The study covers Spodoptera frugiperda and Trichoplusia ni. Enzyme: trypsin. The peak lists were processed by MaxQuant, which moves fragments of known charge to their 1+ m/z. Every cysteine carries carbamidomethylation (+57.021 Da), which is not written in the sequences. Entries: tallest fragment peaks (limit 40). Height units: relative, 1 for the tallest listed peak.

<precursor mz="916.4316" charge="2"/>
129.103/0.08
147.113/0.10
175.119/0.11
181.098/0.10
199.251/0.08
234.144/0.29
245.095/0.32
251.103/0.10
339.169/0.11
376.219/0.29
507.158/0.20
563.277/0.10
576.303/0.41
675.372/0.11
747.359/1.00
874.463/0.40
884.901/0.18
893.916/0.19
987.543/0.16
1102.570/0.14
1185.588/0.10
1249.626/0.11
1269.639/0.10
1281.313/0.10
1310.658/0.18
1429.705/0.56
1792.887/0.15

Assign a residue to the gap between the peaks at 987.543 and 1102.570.
Spacing 115.027 -> aspartate (D), residue mass 115.027.

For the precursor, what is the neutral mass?
1830.849 Da, obtained as 2 × (m/z − 1.00728).

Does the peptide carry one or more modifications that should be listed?
Yes. To be listed: cyclisation to pyroglutamate on the N-terminus, oxidation on M5 and oxidation on M6.

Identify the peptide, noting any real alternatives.
(-17.03)-QVQPM(+15.99)M(+15.99)DLAQVAEAASK
Est. probability: 99%
Other possibilities: -

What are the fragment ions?
129.103 y1-H2O, 147.113 y1, 234.144 y2, 245.095 int(PM(+15.99)), 339.169 b3, 376.219 y4, 507.158 int(PM(+15.99)M(+15.99)D), 576.303 y6, 675.372 y7, 747.359 y14++, 874.463 y9, 987.543 y10, 1102.570 y11, 1249.626 y12, 1429.705 y14-CH4SO

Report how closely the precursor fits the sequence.
Referenced to the computed m/z of 916.4319, the error is -0.3 ppm.